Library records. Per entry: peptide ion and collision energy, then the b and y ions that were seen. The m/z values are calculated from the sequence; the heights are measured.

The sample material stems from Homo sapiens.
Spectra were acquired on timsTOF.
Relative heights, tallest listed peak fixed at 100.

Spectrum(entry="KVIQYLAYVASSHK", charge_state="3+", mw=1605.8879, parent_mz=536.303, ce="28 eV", peak_mz=[284.172, 371.204, 396.206, 458.236, 469.313, 488.267, 490.284, 529.273, 628.341, 632.377, 633.828, 690.370, 745.461, 791.405, 816.498, 862.442, 975.526, 979.561, 1078.630, 1138.589], abundance=[8, 5, 10, 17, 15, 17, 15, 100, 24, 37, 19, 11, 13, 27, 22, 10, 5, 12, 5, 7], assignment=["y2+", "y3+", "y7++", "y4+", "b4+", "y9++", "b8++", "y5+", "y6+", "b5+", "y11++", "y12++", "b6+", "y7+", "b7+", "y8+", "y9+", "b8+", "b9+", "y10+"])

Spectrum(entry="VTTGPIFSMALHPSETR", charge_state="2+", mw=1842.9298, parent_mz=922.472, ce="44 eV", peak_mz=[589.294, 716.398, 726.353, 803.430, 839.437, 910.474, 934.470, 1118.591, 1128.547, 1255.650, 1485.752], abundance=[100, 57, 48, 42, 73, 71, 46, 75, 98, 77, 39], assignment=["y5+", "b7+", "y6+", "b8+", "y7+", "y8+", "b9+", "b11+", "y10+", "b12+", "y13+"])

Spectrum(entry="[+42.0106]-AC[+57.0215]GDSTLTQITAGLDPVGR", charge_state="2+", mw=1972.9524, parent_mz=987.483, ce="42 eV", peak_mz=[232.140, 428.262, 446.134, 533.166, 543.289, 634.214, 656.373, 713.394, 747.298, 784.431, 848.345, 885.479, 976.404, 998.563, 1089.488, 1126.621, 1190.536, 1227.669, 1261.573, 1340.753, 1431.678, 1546.705], abundance=[64, 79, 100, 63, 65, 56, 85, 54, 49, 68, 65, 76, 66, 39, 40, 68, 43, 29, 68, 50, 39, 44], assignment=["y2+", "y4+", "b4+", "b5+", "y5+", "b6+", "y6+", "y7+", "b7+", "y8+", "b8+", "y9+", "b9+", "y10+", "b10+", "y11+", "b11+", "y12+", "b12+", "y13+", "b14+", "b15+"])